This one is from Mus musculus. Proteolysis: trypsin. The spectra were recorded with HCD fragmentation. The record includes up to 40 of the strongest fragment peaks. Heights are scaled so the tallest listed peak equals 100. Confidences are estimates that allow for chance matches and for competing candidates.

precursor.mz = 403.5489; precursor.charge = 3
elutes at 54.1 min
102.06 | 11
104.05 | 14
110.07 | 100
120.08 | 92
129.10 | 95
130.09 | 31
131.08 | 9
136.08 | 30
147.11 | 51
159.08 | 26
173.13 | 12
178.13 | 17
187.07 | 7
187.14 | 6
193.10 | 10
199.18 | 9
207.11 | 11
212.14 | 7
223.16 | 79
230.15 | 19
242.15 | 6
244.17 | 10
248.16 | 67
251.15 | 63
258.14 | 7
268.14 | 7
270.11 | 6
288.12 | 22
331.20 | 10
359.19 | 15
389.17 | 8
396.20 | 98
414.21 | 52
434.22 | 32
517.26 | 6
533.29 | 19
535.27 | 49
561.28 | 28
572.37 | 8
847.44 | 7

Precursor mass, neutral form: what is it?
The m/z less the proton mass (1.00728), all multiplied by 3, is 1207.625 Da.

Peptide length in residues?
Its length is 10 residues.

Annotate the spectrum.
  102.06 imm E
  110.07 imm H
  120.08 imm F
  129.10 y1-H2O
  130.09 y1-NH3
  131.08 internal TG-CO
  136.08 imm Y
  147.11 y1
  159.08 internal TG
  187.07 internal GE
  223.16 a2
  230.15 y2-H2O
  248.16 y2
  251.15 b2
  268.14 y5++
  270.11 internal TGE-H2O
  288.12 internal TGE
  359.19 y3-H2O
  389.17 internal TGET
  396.20 b3-H2O
  414.21 b3
  434.22 y4
  517.26 y5-H2O
  533.29 a4
  535.27 y5
  561.28 b4

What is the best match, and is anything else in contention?
* HIYFITGETK, probability 0.99

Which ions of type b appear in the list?
b2, b3 and b4.

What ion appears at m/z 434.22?
m/z 434.22 is identified as y4, representing the last 4 residues (GETK), charge 1+.

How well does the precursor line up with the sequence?
Calculated m/z 403.5485 implies an error of +0.9 ppm.